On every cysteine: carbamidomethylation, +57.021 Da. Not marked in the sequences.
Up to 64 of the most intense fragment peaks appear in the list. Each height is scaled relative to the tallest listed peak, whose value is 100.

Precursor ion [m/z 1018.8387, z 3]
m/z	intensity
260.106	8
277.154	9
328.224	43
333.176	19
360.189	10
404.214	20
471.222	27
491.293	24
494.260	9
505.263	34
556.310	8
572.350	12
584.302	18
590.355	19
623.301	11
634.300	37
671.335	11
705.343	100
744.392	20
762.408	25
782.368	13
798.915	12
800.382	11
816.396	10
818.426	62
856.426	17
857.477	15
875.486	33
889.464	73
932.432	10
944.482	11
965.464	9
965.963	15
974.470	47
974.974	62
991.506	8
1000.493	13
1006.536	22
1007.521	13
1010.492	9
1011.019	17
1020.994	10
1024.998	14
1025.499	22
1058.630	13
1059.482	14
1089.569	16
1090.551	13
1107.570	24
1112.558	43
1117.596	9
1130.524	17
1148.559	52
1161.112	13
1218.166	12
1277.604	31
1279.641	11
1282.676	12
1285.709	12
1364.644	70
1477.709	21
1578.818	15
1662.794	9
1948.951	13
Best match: TILYVN(+0.98)GIMTPTSGQLSEMQAIAETADAK
Match confidence: good, 95%
Mods: deamidation on N6 | Theoretical neutral mass: 3053.4937 Da | Share of listed intensity explained: 74% | Bonds covered: 19 of 28 | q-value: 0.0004 | From protein: DUF676 domain-containing protein (MXAN_6207, Q1CZ35) | Species: Myxococcus xanthus | Stretches of unproven order: T1-L3, N6-G7, P11-S13, G14-Q15, M19-Q20, D27-K29
Ion assignments: 260.106 is int. MQ, 277.154 is int. LY, 328.224 is b3, 333.176 is y3, 404.214 is y4, 471.222 is int. PTSGQ, 491.293 is b4, 505.263 is y5, 572.350 is b5-H2O, 584.302 is int. PTSGQL, 590.355 is b5, 634.300 is y6, 705.343 is y7, 744.392 is b7-H2O, 762.408 is b7, 818.426 is y8, 857.477 is b8-H2O, 875.486 is b8, 889.464 is y9, 965.464 is y19-H2O(2+), 965.963 is y19-NH3(2+), 974.470 is y19(2+), 974.974 is y19(2+) iso1, 1000.493 is y10-NH3, 1006.536 is b9, 1024.998 is y20(2+), 1025.499 is y20(2+) iso1, 1089.569 is b10-H2O, 1090.551 is b10-NH3, 1107.570 is b10, 1148.559 is y11, 1277.604 is y12, 1364.644 is y13, 1477.709 is y14, 1662.794 is y16

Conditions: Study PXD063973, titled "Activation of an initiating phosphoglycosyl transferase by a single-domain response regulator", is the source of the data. This sample is of Myxococcus xanthus DK 1622 origin. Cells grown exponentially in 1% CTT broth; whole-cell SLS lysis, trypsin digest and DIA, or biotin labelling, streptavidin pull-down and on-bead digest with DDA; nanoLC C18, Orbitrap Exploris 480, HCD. The sample: strain: DK1622 background; material: cells. The protease here was trypsin. Instrument used: Orbitrap Exploris 480. Fragmentation used: HCD.